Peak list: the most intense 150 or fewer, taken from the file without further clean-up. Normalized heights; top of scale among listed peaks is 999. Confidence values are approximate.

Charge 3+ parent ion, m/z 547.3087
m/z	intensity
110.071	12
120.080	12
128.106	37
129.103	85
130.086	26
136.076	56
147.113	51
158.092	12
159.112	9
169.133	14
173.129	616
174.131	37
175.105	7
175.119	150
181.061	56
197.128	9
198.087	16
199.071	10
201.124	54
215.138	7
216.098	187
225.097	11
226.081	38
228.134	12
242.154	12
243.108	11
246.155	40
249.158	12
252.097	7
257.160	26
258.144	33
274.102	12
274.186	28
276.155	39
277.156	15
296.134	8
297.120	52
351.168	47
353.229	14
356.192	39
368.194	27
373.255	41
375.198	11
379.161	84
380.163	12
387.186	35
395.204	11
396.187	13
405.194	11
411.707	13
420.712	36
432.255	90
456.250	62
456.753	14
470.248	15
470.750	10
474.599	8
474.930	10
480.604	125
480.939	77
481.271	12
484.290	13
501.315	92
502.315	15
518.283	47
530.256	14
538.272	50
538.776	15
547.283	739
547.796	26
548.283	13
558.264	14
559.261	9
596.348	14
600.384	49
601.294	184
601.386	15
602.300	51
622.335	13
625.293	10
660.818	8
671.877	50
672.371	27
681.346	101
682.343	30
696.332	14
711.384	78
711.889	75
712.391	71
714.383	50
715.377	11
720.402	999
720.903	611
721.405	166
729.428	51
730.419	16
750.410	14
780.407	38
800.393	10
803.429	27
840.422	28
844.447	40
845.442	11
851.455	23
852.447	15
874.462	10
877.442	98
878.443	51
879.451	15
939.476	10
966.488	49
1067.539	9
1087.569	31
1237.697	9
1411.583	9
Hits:
1) SIPVRKDDEVQVVR [99%]
PTMs: none
Monoisotopic mass: 1638.9053 Da
Precursor mass error: -0.6 ppm
Cleavages seen: 11 of 13
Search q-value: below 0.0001
Protein: KOW domain-containing protein (LOC101267290, A0A3Q7G5V9)
Location: 46-59
Species: Solanum lycopersicum
Neutral mass: 1638.904 Da
Order not shown by the fragments: S1-I2, K6-D7
Fragment ions: {"720.402": "y12++", "173.129": "a2", "720.903": "y12++ isotope", "721.405": "y12++ 2nd isotope", "175.119": "y1", "480.604": "y12+++", "501.315": "y4", "711.384": "y12-H2O++", "480.939": "y12+++ isotope", "711.889": "y12-H2O++ isotope", "712.391": "y12-H2O++ 2nd isotope", "456.250": "b8++", "201.124": "b2", "729.428": "y6", "671.877": "y11++", "600.384": "y5", "373.255": "y3", "844.447": "y7", "174.131": "a2 isotope", "1087.569": "y9", "274.186": "y2", "257.160": "y2-NH3", "502.315": "y4 isotope", "601.386": "y5 isotope", "353.229": "int(PVR)", "169.133": "int(PV-CO)", "596.348": "int(PVRKD)", "456.753": "b8++ isotope", "484.290": "y4-NH3", "622.335": "y10++", "158.092": "y1-NH3", "481.271": "y12+++ 2nd isotope", "228.134": "int(VQ)", "197.128": "int(PV)"}
Looks chimeric with: SQYIPEEAR (2+, m/z 546.77): b2 216.098, y2 246.155, y3 375.198, b3 379.161, y5 601.294, y6 714.383, y7 877.442

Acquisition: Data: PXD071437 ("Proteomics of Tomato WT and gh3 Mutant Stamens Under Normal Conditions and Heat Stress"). The sample derives from Solanum lycopersicum. Stamens ground, lysed in SDT buffer, FASP tryptic digestion, nano-UPLC coupled to Q Exactive Plus orbitrap mass spectrometer. Recorded for this sample: strain: Micro-Tom; material: stamens from 10 mm floral buds. Enzymatic digestion was performed using trypsin.